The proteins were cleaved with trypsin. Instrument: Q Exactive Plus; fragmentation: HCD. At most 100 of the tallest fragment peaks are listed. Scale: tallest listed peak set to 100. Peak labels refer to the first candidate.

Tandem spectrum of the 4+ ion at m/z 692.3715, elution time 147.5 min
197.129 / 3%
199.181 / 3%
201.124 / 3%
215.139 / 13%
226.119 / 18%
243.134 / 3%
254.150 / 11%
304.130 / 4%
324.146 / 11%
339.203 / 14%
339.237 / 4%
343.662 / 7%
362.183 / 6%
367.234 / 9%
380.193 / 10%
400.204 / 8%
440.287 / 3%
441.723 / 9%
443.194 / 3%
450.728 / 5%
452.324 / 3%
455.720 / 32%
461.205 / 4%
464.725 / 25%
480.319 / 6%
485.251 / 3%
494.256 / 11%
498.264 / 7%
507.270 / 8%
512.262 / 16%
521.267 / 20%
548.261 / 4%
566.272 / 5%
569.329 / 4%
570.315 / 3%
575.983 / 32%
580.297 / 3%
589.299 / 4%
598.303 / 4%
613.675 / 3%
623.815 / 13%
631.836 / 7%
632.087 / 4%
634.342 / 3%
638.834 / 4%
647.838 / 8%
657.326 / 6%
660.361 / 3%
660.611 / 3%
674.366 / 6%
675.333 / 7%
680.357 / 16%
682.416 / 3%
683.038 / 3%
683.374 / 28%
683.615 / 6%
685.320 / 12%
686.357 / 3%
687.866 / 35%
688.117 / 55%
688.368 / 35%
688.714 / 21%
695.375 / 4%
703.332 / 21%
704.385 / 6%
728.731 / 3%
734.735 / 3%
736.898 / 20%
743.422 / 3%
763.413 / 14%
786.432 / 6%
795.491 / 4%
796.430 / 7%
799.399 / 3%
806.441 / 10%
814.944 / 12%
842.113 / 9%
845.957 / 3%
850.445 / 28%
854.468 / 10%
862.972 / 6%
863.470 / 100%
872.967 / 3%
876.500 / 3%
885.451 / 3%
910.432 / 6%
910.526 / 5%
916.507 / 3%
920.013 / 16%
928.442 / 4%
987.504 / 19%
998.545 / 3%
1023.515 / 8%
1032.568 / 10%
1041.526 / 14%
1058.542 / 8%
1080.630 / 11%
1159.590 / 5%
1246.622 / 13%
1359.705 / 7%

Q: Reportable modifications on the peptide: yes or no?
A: Yes, modified as follows: a heavy SILAC label on R24.

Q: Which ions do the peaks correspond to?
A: [(201.124, "internal-LS"), (215.139, "a2"), (226.119, "internal-PQ"), (243.134, "b2"), (254.150, "internal-PGV"), (324.146, "internal-HW"), (339.203, "internal-PQL"), (362.183, "b3-H2O"), (367.234, "internal-LPGV"), (380.193, "b3"), (455.720, "b7-H2O^2+"), (461.205, "internal-HWH"), (464.725, "b7^2+"), (480.319, "internal-PGVLL"), (485.251, "y8-H2O^2+"), (494.256, "y8^2+"), (512.262, "b8-H2O^2+"), (521.267, "b8^2+"), (548.261, "b4-H2O"), (566.272, "b4"), (570.315, "b15^3+"), (575.983, "y16^3+"), (580.297, "y10^2+"), (589.299, "b10-H2O^2+"), (598.303, "b10^2+"), (613.675, "y17^3+"), (623.815, "y11^2+"), (631.836, "y22^4+"), (632.087, "y22^4+ 13C"), (638.834, "b11-H2O^2+"), (647.838, "b11^2+"), (675.333, "a5"), (680.357, "y12^2+"), (685.320, "b5-H2O"), (687.866, "precursor-H2O^4+"), (688.117, "precursor-NH3^4+"), (688.368, "precursor-NH3^4+ 13C"), (688.714, "y19^3+"), (695.375, "b12-H2O^2+"), (703.332, "b5"), (704.385, "b12^2+"), (736.898, "y13^2+"), (763.413, "y6"), (786.432, "y14^2+"), (796.430, "y21^3+"), (814.944, "y15^2+"), (842.113, "y22^3+"), (845.957, "b15-H2O^2+"), (850.445, "y7"), (854.468, "y16-H2O^2+"), (863.470, "y16^2+"), (910.432, "b7-H2O"), (920.013, "y17^2+"), (928.442, "b7"), (987.504, "y8"), (1023.515, "b8-H2O"), (1032.568, "y19^2+"), (1041.526, "b8"), (1058.542, "y9"), (1159.590, "y10"), (1246.622, "y11"), (1359.705, "y12")]

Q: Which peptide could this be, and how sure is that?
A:
1. ELHWHPQLPGVLLSTAHSGFNIFR(+10) (confident)